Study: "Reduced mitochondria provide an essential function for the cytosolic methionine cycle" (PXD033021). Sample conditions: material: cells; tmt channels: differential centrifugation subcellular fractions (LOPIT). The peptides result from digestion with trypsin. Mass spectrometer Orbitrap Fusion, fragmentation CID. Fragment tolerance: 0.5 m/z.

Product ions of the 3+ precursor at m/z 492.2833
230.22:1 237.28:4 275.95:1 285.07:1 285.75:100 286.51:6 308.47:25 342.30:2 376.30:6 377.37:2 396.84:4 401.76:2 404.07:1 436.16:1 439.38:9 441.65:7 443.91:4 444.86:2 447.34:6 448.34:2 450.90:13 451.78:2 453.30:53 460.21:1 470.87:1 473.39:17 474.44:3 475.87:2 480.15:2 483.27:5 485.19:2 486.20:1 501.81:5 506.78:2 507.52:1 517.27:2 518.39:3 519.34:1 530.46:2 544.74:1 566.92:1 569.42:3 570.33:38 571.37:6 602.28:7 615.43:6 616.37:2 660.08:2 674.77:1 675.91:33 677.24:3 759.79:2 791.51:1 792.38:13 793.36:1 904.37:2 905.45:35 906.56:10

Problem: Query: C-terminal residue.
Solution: K, lysine.

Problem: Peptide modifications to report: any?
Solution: Yes. Modification list: a TMT 6/10/11-plex tag on the N-terminus, carbamidomethylation on C4 and a TMT 6/10/11-plex tag on K9.

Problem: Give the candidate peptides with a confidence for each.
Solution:
  [+229.1629]-SSIC[+57.0215]DIPPK[+229.1629]	99%

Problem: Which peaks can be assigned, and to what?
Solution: 237.28 is y2^2, 285.75 is y3^2, 396.84 is b5^2, 453.30 is b6^2, 473.39 is y2, 474.44 is y2 iso1, 501.81 is b7^2, 517.27 is b3, 570.33 is y3, 571.37 is y3 iso1, 677.24 is b4, 792.38 is b5, 793.36 is b5 iso1, 905.45 is b6, 906.56 is b6 iso1